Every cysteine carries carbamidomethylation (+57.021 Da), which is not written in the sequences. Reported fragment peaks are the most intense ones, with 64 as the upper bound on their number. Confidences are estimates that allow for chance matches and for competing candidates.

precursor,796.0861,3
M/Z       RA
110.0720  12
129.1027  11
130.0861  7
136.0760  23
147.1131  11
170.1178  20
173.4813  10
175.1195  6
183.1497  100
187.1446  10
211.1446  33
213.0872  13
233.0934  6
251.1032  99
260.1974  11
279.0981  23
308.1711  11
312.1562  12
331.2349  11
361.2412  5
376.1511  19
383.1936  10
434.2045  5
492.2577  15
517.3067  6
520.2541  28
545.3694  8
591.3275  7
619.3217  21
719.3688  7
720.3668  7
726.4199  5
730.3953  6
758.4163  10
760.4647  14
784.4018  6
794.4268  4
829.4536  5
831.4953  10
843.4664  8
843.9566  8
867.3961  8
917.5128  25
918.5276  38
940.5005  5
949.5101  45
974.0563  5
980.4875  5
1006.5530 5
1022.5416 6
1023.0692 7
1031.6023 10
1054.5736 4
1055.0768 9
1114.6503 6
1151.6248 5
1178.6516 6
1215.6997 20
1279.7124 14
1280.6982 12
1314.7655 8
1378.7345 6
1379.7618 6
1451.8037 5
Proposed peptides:
1. DYPLPDVAHVTM[Oxidation]LSASQK[hydroxyisobutyryl]ALK	90%
PTMs: oxidation on M12 and hydroxyisobutyrylation on K18
Chemical formula: C106H172N26O34S
Calculated mass: 2385.2250 Da
Mass error: +4.8 ppm
Intensity explained: 76%
Cleavages seen: 14 of 20
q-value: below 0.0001
From protein: Cytochrome c oxidase subunit 4 isoform 1, mitochondrial (Cox4i1, P19783)
Organism: Mus musculus
Observed mass: 2385.236 Da
Explained peaks:
m/z 147.1131: y1
m/z 260.1974: y2
m/z 331.2349: y3
m/z 545.3694: y4
m/z 760.4647: y6
m/z 831.4953: y7
m/z 918.5276: y8
m/z 1031.6023: y9
m/z 1178.6516: y10
m/z 758.4163: y13 2+
m/z 843.4664: y15 2+
m/z 949.5101: y17 2+
m/z 1054.5736: y19 2+
m/z 279.0981: b2
m/z 376.1511: b3
m/z 129.1027: y1-H2O
m/z 130.0861: y1-NH3
m/z 1114.6503: y10-CH4SO
m/z 1215.6997: y11-CH4SO
m/z 1314.7655: y12-CH4SO
m/z 726.4199: y13-CH4SO 2+
m/z 917.5128: y17-CH4SO 2+
m/z 940.5005: y17-H2O 2+
m/z 251.1032: a2
m/z 183.1497: int PL-CO
m/z 211.1446: int PL
m/z 213.0872: int PD
m/z 308.1711: int VAH
m/z 312.1562: int PDV
m/z 383.1936: int PDVA
m/z 520.2541: int PDVAH
m/z 619.3217: int PDVAHV
m/z 110.0720: imm(H)
m/z 136.0760: imm(Y)
m/z 1055.0768: y19 2+ iso1

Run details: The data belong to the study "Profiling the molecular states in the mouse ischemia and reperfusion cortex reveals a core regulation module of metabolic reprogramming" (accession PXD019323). Species: Mus musculus. Proteolysis was carried out with trypsin. Tandem mass spectra were obtained on Q Exactive Plus by means of HCD fragmentation.